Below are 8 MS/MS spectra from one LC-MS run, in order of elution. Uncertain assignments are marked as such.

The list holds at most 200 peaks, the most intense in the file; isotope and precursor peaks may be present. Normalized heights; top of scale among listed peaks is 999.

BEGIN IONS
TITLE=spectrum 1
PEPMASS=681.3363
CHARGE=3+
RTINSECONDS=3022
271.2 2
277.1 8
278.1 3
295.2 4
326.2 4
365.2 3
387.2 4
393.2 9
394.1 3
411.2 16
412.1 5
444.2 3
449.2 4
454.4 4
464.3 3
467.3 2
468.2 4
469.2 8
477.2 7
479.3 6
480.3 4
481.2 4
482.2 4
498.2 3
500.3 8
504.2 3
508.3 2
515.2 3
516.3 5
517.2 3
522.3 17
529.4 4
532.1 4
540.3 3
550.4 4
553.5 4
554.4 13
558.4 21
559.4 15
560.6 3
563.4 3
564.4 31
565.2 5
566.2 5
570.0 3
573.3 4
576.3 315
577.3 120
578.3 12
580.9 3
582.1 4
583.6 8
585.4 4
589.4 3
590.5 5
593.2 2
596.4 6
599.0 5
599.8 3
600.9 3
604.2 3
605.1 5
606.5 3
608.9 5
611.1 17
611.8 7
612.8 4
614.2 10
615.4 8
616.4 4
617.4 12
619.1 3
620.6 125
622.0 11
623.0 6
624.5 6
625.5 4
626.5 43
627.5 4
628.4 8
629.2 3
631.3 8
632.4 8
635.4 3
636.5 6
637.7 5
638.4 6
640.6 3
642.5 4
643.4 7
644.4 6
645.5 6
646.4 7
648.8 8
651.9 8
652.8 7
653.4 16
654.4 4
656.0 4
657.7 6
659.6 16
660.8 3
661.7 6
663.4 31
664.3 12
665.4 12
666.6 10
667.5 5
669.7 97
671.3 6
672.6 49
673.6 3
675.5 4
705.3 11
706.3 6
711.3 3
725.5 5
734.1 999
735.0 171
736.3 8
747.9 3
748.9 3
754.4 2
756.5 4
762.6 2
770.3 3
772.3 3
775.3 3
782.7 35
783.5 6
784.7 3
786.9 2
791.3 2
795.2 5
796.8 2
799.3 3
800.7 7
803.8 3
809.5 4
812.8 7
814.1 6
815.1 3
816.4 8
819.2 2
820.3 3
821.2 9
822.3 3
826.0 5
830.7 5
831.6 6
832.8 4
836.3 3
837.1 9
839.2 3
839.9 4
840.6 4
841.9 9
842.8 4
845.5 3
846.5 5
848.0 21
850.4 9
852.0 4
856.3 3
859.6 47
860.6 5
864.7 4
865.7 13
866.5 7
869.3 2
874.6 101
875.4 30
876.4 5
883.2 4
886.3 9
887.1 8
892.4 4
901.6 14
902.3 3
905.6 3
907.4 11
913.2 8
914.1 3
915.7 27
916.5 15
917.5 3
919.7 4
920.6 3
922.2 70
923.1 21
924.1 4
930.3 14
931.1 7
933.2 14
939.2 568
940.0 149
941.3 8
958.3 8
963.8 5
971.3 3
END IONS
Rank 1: AQAVDRDTNRPLEPPSEF (confidence 90%)
Peaks accounted for: 734.1: b13 2+, 939.2: b17 2+, 576.3: y5, 577.3: y5 iso1, 874.6: b16 2+, 669.7: b12 2+, 922.2: y16 2+, 626.5: b17 3+, 782.7: b14 2+, 564.4: b10 2+

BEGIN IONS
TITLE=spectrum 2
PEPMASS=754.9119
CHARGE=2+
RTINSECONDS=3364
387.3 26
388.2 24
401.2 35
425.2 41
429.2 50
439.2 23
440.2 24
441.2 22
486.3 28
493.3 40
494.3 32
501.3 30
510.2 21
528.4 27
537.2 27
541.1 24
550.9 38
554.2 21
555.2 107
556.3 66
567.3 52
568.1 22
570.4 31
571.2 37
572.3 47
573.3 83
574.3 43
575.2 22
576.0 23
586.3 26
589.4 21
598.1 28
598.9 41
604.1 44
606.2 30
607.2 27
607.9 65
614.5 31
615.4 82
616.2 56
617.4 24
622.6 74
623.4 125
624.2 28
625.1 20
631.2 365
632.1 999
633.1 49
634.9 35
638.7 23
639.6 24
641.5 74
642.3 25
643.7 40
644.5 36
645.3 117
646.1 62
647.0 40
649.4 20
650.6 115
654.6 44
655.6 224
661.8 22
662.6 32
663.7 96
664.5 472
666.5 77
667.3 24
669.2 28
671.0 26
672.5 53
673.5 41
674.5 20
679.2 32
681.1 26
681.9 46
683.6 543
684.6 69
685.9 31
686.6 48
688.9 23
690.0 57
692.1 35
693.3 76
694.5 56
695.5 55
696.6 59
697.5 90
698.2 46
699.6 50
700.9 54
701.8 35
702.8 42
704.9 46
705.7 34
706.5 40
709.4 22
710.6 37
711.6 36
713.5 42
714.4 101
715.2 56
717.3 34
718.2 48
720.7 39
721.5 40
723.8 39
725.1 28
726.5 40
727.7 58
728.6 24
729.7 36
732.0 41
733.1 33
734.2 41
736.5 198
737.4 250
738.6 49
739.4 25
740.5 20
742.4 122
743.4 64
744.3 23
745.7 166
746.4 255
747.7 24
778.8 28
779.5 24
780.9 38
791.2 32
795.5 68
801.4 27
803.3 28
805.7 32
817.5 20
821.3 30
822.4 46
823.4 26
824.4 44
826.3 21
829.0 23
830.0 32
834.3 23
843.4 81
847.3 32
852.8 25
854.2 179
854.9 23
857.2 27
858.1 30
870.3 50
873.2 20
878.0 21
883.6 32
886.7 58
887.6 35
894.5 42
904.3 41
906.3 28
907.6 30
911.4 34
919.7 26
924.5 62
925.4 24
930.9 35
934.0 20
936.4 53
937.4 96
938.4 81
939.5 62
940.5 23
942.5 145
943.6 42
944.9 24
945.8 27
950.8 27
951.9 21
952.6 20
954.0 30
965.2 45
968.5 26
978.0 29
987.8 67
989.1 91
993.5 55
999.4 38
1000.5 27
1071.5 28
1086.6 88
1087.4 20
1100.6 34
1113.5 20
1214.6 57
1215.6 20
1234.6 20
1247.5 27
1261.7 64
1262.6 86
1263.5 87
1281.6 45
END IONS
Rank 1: NIC(cam)KVVEVGSKIY (confidence 99%)
Peaks accounted for: 664.5: b12 2+, 745.7: precursor-H2O 2+, 942.5: b8, 714.4: b6, 697.5: b6-NH3, 1086.6: b10, 615.4: b5, 843.4: b7, 715.2: b6 iso1, 567.3: y5, 943.6: b8 iso1, 568.1: y5 iso1, 1087.4: b10 iso1, 649.4: y6-NH3

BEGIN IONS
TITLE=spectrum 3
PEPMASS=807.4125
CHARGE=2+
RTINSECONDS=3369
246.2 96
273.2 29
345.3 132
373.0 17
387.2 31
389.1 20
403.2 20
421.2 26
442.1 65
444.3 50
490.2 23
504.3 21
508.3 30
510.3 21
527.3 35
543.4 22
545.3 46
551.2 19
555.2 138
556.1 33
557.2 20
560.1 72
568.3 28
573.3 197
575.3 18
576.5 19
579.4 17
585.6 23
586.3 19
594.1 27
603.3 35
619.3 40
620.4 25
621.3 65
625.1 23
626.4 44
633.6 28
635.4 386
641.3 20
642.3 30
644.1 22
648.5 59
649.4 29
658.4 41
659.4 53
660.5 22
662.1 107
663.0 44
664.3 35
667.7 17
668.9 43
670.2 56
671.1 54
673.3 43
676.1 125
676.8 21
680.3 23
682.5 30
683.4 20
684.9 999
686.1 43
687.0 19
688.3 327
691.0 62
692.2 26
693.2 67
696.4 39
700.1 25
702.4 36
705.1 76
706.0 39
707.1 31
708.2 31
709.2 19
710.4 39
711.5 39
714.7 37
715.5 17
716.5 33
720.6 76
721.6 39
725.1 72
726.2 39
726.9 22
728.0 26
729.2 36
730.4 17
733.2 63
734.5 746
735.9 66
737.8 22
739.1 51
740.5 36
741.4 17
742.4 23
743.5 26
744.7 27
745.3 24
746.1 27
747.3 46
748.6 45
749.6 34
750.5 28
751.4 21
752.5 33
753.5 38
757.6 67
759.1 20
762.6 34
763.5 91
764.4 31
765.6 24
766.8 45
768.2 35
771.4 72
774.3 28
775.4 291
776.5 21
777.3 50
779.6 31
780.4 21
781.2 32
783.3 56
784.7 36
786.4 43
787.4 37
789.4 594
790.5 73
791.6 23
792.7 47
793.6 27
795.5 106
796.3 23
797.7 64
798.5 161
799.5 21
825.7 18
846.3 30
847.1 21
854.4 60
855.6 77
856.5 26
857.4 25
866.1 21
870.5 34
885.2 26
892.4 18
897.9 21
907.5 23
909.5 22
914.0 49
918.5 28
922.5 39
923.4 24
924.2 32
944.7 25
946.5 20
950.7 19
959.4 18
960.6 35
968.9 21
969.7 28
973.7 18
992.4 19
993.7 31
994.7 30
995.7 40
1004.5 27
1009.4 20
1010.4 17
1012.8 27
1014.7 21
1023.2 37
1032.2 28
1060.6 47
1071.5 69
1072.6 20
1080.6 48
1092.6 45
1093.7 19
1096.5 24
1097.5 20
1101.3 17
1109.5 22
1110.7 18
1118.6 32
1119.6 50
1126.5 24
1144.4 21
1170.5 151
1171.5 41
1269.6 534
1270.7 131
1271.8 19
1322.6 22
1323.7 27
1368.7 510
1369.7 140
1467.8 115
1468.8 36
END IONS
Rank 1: SYEAAPSHEVVVVVQ (confidence 99%)
Peaks accounted for: 684.9: b13 2+, 734.5: b14 2+, 1269.6: b12, 1368.7: b13, 635.4: b12 2+, 688.3: b7-H2O, 573.3: y11-H2O 2+, 798.5: precursor-H2O 2+, 1170.5: b11, 1369.7: b13 iso1, 345.3: y3, 1270.7: b12 iso1, 676.1: b13-H2O 2+, 1467.8: b14, 246.2: y2, 1071.5: b10, 444.3: y4, 1092.6: y10, 1171.5: b11 iso1, 619.3: b6, 753.5: y7-H2O, 1468.8: b14 iso1, 642.3: y6, 543.4: y5, 1072.6: b10 iso1, 1093.7: y10 iso1

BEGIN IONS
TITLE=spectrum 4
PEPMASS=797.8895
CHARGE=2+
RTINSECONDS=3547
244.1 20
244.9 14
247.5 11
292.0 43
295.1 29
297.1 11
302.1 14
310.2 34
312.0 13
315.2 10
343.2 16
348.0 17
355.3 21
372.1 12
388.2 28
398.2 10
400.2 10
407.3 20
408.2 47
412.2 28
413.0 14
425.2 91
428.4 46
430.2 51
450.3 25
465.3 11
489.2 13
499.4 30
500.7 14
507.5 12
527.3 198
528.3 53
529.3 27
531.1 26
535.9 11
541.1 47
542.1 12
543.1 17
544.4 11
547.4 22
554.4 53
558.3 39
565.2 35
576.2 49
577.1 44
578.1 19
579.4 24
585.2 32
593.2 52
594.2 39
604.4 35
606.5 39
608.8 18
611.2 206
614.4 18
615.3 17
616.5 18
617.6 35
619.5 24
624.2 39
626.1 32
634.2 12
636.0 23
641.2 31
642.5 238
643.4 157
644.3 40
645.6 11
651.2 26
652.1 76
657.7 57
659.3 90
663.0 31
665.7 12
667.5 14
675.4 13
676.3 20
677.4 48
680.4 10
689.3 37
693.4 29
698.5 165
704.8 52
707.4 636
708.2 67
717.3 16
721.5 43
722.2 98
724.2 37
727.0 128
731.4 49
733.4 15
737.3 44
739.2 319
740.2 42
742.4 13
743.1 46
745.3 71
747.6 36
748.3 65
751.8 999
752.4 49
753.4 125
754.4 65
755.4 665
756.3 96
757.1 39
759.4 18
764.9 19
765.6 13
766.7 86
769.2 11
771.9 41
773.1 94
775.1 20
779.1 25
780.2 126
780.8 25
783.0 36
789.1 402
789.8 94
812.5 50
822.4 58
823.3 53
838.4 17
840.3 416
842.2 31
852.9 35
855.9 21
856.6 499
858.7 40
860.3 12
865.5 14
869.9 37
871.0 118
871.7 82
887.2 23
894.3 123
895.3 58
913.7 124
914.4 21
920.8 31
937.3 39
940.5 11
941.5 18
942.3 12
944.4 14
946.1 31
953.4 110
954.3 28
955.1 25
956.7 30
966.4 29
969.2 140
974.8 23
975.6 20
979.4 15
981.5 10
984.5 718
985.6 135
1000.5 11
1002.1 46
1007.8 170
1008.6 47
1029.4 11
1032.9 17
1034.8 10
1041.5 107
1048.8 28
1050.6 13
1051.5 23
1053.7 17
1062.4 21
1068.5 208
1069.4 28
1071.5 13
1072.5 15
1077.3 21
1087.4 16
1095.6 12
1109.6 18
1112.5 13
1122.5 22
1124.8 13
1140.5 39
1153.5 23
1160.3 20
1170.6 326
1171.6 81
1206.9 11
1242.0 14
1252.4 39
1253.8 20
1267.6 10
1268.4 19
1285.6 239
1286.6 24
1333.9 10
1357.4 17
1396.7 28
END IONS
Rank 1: VSRLAN(deam)LTQGEDQY (confidence 98%)
Peaks accounted for: 984.5: b9, 755.4: b7, 707.4: b13 2+, 856.6: b8, 840.3: y7, 789.1: precursor-H2O 2+, 1170.6: b11, 739.2: y6, 1285.6: b12, 642.5: b6, 1068.5: y9, 611.2: y5, 527.3: b5, 985.6: b9 iso1, 953.4: y8, 1041.5: b10, 722.2: y6-NH3, 756.3: b7 iso1, 425.2: y3, 1171.6: b11 iso1, 822.4: y7-H2O, 528.3: b5 iso1, 593.2: y5-H2O, 428.4: a4, 737.3: b7-H2O, 740.2: y6 iso1, 310.2: y2, 954.3: y8 iso1, 1396.7: b13-NH3, 1069.4: y9 iso1, 1286.6: b12 iso1, 1153.5: b11-NH3

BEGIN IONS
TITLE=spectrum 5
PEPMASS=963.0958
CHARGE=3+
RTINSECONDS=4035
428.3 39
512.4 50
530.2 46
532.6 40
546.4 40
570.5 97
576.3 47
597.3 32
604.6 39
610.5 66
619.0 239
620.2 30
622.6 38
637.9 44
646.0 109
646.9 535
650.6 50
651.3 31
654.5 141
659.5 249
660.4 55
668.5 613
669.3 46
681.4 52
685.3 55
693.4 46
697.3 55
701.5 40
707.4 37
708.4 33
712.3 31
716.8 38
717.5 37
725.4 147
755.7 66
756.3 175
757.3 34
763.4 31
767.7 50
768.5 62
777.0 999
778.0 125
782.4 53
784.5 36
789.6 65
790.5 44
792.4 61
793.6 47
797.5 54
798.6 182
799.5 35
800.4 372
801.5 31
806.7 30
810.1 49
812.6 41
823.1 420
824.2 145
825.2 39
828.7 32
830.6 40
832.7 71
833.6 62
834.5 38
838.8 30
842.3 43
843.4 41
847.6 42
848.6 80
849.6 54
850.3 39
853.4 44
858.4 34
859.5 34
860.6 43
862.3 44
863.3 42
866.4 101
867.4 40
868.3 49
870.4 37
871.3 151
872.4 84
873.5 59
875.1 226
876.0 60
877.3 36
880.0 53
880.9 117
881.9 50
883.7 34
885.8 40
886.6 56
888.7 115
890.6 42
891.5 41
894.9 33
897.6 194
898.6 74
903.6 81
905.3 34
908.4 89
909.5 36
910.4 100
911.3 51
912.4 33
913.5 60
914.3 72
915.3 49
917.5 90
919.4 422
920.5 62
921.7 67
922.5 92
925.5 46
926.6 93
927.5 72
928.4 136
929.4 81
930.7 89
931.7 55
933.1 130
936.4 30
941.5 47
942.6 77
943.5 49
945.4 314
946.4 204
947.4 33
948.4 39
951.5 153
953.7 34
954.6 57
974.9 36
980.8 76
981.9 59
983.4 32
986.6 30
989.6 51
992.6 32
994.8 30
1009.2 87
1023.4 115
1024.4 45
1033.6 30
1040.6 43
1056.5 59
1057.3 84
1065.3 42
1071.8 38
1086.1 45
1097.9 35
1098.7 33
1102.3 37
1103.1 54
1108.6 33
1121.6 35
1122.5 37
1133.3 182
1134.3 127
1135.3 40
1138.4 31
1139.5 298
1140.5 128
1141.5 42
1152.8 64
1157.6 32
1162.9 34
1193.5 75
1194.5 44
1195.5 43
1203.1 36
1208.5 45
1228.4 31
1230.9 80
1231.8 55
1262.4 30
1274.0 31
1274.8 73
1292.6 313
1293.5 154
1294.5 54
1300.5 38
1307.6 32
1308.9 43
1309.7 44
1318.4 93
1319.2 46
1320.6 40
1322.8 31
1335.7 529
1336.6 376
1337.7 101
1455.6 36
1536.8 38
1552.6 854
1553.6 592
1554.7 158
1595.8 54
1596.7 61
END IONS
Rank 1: RSPSPC(cam)WGPNPVPYPGDLGC(cam)HESSPH (confidence 99%)
Peaks accounted for: 777.0: y14 2+, 1552.6: y14, 668.5: b12 2+, 1553.6: y14 iso1, 646.9: y12 2+, 1335.7: b12, 1336.6: b12 iso1, 1292.6: y12, 1139.5: b10, 619.0: b11 2+, 875.1: y16 2+, 798.6: b14 2+, 1293.5: y12 iso1, 871.3: b7, 928.4: b8, 933.1: b17 2+, 1140.5: b10 iso1, 1023.4: y9, 910.4: y8, 570.5: b10 2+, 1009.2: y19 2+ or b19-H2O 2+, 872.4: b7 iso1, 929.4: b8 iso1, 1230.9: b22 2+ or y22 2+, 1596.7: b14 iso1, 685.3: b6, 1595.8: b14, 911.3: y8 iso1, 1024.4: y9 iso1, 428.3: b4, 1455.6: y13

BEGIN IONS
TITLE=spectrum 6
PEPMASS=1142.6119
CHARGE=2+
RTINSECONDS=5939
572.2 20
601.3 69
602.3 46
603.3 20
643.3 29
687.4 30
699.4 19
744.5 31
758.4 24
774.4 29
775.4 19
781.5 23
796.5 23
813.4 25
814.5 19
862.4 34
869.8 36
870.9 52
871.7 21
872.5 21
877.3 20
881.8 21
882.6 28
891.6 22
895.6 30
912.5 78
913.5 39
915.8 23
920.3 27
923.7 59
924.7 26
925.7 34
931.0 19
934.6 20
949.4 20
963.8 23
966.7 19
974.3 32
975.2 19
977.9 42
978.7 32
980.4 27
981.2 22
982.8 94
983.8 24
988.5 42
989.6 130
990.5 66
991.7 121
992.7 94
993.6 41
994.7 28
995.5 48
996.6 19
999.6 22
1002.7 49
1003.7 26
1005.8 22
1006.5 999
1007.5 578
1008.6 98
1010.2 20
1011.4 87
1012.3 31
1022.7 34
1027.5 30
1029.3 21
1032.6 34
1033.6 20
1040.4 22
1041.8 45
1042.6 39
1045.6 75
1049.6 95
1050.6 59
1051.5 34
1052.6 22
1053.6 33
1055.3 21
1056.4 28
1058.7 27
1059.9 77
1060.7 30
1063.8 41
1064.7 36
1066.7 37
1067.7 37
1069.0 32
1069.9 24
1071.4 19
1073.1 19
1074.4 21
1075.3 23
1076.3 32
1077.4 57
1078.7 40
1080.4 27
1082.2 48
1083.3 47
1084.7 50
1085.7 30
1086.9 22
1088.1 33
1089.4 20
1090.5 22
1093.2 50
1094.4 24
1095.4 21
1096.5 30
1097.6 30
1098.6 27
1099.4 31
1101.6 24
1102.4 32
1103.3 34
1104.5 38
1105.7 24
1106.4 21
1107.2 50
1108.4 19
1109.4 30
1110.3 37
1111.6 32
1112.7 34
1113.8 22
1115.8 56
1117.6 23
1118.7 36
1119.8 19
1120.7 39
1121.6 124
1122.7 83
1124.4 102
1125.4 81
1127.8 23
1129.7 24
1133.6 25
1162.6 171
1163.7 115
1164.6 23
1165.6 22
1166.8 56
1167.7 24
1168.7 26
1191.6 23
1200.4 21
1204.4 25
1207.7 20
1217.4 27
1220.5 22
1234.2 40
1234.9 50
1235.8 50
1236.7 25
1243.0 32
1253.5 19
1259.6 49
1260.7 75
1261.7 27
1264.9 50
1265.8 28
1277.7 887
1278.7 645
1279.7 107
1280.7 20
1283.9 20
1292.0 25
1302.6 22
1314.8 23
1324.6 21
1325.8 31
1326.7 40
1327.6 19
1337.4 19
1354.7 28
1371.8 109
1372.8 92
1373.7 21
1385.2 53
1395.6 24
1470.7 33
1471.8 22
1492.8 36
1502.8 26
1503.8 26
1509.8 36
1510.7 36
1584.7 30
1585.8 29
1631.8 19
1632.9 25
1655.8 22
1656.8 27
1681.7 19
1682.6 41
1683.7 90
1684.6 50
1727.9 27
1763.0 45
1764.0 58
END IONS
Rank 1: SLKVEAANVHIDPKFISNGPF as its M+1 isotope (confidence 99%)
Peaks accounted for: 1006.5: y9, 1277.7: b12, 1278.7: b12 iso1, 1007.5: y9 iso1, 1162.6: b11, 989.6: y9-NH3, 1121.6: y10, 1163.7: b11 iso1, 1371.8: y12, 1049.6: b10, 982.8: b18 2+, 1372.8: y12 iso1, 1011.4: b19 2+, 1122.7: y10 iso1, 912.5: b9, 1260.7: b12-NH3, 990.5: y9-NH3 iso1, 1050.6: b10 iso1, 1764.0: b16 iso1, 1763.0: b16, 913.5: b9 iso1, 1032.6: b10-NH3, 895.6: b9-NH3, 1354.7: y12-NH3, 1261.7: b12-NH3 iso1, 1502.8: b14, 1503.8: b14 iso1, 1632.9: b15-NH3, 781.5: y7, 796.5: b8-NH3, 1033.6: b10-NH3 iso1, 699.4: b7

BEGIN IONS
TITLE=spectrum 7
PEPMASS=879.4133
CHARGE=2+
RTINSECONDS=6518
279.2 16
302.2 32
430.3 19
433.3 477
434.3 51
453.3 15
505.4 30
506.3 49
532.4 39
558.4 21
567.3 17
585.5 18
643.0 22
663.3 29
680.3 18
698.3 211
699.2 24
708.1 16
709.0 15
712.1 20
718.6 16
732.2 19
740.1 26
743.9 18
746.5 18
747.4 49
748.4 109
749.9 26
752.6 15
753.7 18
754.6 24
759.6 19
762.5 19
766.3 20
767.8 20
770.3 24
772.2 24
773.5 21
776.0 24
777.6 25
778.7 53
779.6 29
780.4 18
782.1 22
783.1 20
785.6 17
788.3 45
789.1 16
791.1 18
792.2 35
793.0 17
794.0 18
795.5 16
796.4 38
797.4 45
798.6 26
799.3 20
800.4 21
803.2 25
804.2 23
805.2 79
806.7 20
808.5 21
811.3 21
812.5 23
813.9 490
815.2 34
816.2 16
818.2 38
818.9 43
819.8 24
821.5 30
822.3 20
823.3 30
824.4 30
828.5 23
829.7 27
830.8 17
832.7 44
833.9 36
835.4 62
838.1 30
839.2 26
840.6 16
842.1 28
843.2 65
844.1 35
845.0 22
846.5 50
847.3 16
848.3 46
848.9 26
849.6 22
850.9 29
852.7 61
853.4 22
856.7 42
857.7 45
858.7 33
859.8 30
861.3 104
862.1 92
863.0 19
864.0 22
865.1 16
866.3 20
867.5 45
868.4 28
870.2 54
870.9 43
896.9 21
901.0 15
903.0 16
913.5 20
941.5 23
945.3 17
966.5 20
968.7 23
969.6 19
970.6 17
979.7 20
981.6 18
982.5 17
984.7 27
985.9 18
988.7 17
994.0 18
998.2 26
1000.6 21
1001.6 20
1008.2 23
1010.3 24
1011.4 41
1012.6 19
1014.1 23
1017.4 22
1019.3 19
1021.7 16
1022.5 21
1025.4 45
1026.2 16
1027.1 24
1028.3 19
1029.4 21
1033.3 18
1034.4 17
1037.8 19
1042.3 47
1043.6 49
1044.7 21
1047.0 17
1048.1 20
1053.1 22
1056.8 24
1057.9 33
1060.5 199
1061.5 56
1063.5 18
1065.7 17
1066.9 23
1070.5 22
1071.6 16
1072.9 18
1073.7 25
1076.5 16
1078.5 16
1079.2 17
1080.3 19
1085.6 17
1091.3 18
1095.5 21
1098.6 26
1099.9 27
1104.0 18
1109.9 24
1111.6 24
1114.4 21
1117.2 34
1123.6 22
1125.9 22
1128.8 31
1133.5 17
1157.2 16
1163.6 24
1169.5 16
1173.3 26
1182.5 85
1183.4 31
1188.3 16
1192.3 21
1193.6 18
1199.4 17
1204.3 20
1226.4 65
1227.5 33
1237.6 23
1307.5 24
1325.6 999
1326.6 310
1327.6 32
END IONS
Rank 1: HSDLGGMPN(deam)TSQVPGFL (confidence 90%)
Peaks accounted for: 1325.6: b13, 813.9: b16 2+, 433.3: y4, 1326.6: b13 iso1, 698.3: b7, 1060.5: y10, 1226.4: b12, 1061.5: y10 iso1, 434.3: y4 iso1, 747.4: y7, 1011.4: b10, 532.4: y5, 1227.5: b12 iso1, 1307.5: b13-H2O, 699.2: b7 iso1

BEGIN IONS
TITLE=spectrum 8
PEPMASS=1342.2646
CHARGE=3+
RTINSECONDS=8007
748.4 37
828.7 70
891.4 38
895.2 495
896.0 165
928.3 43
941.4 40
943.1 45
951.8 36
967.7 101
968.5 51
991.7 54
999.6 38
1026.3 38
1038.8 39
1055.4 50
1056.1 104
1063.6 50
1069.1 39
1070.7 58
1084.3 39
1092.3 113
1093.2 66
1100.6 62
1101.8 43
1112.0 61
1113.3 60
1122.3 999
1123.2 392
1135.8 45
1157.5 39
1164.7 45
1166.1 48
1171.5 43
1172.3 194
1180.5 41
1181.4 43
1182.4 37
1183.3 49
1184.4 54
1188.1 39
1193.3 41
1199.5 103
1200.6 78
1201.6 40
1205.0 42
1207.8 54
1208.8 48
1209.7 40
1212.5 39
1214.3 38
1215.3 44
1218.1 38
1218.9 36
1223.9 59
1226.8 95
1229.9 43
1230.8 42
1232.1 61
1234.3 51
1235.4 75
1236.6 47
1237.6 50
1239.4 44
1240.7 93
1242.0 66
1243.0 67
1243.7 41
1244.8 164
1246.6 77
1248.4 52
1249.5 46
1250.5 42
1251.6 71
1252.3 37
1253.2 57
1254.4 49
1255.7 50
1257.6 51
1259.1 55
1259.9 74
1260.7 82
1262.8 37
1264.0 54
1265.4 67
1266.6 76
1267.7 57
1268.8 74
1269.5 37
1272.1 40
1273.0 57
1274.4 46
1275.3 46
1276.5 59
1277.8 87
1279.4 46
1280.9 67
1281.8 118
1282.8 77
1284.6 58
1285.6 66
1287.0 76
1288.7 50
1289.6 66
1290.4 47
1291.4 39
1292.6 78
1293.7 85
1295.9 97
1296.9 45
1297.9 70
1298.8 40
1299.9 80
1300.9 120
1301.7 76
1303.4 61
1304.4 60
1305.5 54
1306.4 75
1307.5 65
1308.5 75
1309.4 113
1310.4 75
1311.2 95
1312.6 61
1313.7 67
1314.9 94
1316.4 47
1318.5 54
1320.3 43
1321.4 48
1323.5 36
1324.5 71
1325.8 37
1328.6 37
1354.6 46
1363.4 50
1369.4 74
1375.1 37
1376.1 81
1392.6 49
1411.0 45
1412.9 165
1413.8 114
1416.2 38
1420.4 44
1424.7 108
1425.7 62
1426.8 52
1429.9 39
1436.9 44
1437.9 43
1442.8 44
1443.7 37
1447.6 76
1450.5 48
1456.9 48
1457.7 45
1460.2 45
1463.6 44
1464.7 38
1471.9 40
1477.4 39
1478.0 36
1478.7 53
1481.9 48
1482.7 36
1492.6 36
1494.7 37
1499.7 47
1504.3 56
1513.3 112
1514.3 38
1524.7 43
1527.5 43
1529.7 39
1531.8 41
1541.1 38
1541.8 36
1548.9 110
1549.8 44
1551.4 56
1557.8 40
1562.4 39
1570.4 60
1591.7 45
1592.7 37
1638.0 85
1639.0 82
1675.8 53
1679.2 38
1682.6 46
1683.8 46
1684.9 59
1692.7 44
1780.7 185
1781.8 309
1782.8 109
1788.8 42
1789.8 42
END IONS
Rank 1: unidentified

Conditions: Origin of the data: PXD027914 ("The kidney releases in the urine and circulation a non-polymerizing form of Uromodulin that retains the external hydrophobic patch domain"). Sample: Homo sapiens. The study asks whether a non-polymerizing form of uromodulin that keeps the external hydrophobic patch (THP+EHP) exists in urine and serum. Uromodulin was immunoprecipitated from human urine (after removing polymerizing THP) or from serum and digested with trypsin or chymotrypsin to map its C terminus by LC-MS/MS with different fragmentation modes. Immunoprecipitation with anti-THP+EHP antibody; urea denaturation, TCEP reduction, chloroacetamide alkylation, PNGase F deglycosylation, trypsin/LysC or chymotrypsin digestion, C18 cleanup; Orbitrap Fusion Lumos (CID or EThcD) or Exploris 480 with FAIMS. Proteolysis: chymotrypsin. MS/MS fragmentation: CID. Fragment m/z values are accurate only to about 0.5.